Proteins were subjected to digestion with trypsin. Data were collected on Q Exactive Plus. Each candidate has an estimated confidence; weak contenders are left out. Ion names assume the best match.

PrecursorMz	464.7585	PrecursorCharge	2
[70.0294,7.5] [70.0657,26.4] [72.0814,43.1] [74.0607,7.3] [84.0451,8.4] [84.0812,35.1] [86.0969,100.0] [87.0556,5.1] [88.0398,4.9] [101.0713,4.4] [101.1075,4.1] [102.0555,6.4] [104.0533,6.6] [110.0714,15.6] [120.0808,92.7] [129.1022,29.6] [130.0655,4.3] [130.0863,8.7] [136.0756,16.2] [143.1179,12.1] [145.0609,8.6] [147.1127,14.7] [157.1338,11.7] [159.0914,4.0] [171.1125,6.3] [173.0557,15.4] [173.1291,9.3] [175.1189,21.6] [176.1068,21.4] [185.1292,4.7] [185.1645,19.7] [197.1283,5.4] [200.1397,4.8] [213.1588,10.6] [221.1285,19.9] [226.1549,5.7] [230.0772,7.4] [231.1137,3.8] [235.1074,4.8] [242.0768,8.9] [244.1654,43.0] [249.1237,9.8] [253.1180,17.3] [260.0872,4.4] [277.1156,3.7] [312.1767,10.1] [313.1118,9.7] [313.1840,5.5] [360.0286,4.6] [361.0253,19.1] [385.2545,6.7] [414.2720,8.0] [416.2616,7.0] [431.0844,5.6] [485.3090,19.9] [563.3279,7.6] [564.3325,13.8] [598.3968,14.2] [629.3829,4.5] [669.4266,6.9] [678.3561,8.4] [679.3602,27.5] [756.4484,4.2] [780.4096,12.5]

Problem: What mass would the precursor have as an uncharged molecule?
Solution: It comes to 927.502 Da, via (m/z − 1.00728) × 2.

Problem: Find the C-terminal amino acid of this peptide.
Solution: K (lysine).

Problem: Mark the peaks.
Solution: P immonium (70.0657), K-NH3 immonium (84.0812), L/I immonium (86.0969), a1 (88.0398), K immonium (101.1075), y1-H2O (129.1022), y1-NH3 (130.0863), a2 (145.0609), y1 (147.1127), b2 (173.0557), y2-H2O (226.1549), b3-H2O (242.0768), y2 (244.1654), b3 (260.0872), b4-H2O (313.1118), internal AIAG (313.1840), y4 (414.2720), y5 (485.3090), y6 (598.3968), y7 (669.4266), y8 (756.4484)

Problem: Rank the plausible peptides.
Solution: {"N[Deamidated]GSAIAGLPK": "98%"}

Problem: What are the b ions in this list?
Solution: b2 and b3.

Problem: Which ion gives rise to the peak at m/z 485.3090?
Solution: m/z 485.3090: y5, the last 5 residues (AGLPK), charge 1+.

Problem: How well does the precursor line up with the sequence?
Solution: The calculated m/z is 464.7585, so the error is -0.1 ppm.